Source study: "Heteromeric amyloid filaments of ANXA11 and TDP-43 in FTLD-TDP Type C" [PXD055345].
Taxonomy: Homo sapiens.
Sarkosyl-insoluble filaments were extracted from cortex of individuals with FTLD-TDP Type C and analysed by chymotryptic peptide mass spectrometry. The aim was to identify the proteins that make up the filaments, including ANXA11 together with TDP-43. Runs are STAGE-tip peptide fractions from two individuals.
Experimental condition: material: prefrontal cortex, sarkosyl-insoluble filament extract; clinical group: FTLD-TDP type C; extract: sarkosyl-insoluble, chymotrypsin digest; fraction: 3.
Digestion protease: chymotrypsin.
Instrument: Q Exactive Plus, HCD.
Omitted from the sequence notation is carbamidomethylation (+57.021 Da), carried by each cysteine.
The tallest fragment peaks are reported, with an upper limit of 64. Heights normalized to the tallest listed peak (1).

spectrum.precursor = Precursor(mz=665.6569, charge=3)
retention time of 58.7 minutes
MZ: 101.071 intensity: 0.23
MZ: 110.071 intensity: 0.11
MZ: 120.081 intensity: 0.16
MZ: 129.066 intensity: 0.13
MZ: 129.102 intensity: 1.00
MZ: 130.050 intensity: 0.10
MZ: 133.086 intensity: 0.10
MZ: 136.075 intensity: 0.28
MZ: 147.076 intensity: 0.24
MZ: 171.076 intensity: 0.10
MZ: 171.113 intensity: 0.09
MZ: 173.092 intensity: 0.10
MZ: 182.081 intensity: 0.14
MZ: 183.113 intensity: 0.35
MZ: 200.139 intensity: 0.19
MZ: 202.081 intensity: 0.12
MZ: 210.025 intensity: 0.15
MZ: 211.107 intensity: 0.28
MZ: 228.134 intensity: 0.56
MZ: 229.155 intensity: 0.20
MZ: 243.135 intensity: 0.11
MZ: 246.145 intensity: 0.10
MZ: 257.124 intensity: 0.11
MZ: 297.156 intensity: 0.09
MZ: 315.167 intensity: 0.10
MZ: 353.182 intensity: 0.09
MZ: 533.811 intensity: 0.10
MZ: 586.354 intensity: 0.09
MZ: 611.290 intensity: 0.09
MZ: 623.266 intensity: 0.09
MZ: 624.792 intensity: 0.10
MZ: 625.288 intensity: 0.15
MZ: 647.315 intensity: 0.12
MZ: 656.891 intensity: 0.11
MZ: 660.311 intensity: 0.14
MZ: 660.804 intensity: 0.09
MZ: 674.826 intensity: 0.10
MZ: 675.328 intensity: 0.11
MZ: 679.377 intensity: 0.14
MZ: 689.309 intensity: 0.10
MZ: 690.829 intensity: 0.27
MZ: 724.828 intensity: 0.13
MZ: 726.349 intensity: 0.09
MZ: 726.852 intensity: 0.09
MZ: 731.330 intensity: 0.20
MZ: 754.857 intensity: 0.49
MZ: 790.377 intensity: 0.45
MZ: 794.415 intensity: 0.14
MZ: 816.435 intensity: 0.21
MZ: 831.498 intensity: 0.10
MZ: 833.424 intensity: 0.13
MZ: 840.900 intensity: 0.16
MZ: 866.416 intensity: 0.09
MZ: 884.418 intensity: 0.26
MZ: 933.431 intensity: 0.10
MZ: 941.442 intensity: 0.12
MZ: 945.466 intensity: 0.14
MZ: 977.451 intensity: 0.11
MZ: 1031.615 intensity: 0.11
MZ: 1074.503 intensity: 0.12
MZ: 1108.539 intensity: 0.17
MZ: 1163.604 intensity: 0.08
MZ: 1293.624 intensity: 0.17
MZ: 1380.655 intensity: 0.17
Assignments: 679.38 y5; 816.44 y6 +H; 1108.54 y8 +YE; 1293.62 y11 +GGA; 647.32 y11^2+; 1380.66 y12 +S; 690.83 y12^2+; 726.35 y13^2+ +A; 754.86 y14^2+ +G; 790.38 y15^2+ +A; 840.90 y16^2+ +T; 884.42 y17^2+ +S; 941.44 y18^2+ +N; 228.13 b2 +LN; 315.17 b3 +S; 243.14 y2-H2O; 211.11 b2-NH3; 297.16 b3-H2O; 200.14 a2; 101.07 internal AG-CO; 129.07 internal AG; 173.09 internal TA; 202.08 internal NS; 110.07 immonium H; 136.08 immonium Y; 726.85 y13^2+ iso1
Rank 1: LNSTAGASGGAYEHRYVEL
Reliability: confident
Next best: n/a
PTMs: none
Molecular formula: C86H131N25O30
Monoisotopic mass: 1993.9494 Da
Error: -0.2 ppm
Share of listed intensity explained: 48%
Backbone bonds with an ion: 11 of 18
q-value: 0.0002